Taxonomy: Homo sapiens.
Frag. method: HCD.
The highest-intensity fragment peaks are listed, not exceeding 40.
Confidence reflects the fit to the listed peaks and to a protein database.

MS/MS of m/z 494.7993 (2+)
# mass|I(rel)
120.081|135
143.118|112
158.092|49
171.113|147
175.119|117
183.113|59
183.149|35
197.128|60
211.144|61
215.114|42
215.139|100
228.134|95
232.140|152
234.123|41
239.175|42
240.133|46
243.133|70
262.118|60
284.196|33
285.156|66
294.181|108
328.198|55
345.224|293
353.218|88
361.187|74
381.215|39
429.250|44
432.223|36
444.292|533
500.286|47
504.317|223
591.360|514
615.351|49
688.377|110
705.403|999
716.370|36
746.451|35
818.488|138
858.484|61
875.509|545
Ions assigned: 175.119 y1, 232.140 y2, 345.224 y3, 444.292 y4, 591.360 y5, 705.403 y6, 818.488 y7, 875.509 y8, 171.113 b2, 284.196 b3, 158.092 y1-17, 215.114 y2-17, 328.198 y3-17, 688.377 y6-17, 858.484 y8-17, 381.215 b4-17, 143.118 a2, 228.134 internal IN, 234.123 internal NF-28, 262.118 internal NF, 285.156 internal GIN, 361.187 internal NFV, 432.223 internal GINF, 120.081 imm. F
Match: IGINFVLGR
Probability: 0.99
Calculated monoisotopic mass: 987.5866 Da; Mass error: -2.5 ppm; Explained intensity: 80%; Residues the ladder does not order: none